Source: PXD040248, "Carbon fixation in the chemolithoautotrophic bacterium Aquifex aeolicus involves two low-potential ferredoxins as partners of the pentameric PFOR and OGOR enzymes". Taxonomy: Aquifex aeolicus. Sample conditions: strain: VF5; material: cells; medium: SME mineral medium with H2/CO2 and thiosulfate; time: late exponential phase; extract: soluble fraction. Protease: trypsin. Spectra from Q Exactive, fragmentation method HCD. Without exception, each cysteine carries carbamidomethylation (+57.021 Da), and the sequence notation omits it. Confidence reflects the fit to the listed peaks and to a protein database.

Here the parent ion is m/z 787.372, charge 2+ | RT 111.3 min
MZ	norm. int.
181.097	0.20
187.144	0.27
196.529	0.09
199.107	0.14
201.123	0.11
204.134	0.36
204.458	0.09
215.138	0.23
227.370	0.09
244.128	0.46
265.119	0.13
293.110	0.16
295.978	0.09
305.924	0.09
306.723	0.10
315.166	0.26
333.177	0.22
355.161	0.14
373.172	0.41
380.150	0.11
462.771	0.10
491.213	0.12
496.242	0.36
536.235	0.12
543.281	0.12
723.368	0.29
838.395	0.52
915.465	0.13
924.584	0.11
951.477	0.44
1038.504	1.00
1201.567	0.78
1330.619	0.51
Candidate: SGVEYSLDNLYEGK
Est. probability: 0.99
PTMs: none
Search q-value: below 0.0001
Organism: Aquifex aeolicus
Residues whose order the peaks leave open: S1-V3, N9-L10, G13-K14
Peaks accounted for: 201.123 (int SL), 204.134 (y2), 244.128 (b3), 315.166 (y3-H2O), 333.177 (y3), 355.161 (b4-H2O), 373.172 (b4), 496.242 (y4), 536.235 (b5), 723.368 (y6), 838.395 (y7), 951.477 (y8), 1038.504 (y9), 1201.567 (y10), 1330.619 (y11)